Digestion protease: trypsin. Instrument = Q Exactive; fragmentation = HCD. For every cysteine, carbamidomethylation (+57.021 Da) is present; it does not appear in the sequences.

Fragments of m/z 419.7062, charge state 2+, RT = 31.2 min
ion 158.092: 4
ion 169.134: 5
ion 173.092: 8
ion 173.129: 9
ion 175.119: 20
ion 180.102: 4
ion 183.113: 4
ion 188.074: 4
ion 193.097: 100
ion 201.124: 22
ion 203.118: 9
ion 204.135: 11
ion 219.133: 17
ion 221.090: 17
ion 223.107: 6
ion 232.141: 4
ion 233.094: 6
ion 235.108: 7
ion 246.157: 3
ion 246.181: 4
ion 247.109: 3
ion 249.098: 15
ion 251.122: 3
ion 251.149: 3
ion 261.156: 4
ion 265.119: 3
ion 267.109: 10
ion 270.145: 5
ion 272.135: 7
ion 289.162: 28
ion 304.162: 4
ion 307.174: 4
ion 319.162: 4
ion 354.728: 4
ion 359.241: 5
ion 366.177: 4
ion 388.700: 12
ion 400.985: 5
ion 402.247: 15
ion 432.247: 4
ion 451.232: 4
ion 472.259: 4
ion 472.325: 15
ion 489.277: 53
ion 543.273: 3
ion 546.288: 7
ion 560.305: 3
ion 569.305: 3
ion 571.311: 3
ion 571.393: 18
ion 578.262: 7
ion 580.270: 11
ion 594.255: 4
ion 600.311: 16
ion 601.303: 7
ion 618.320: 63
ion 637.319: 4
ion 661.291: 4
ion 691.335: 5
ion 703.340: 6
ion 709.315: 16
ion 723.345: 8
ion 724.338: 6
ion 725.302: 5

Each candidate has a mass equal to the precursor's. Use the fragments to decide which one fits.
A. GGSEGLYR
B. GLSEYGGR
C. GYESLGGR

Choice C, GYESLGGR.

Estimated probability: 99%
Fragment matches: 175.119: y1; 232.141: y2; 289.162: y3; 402.247: y4; 489.277: y5; 618.320: y6; 221.090: b2; 158.092: y1-NH3; 272.135: y3-NH3; 600.311: y6-H2O; 193.097: a2; 173.129: internal-SL-CO; 183.113: internal-SL-H2O; 201.124: internal-SL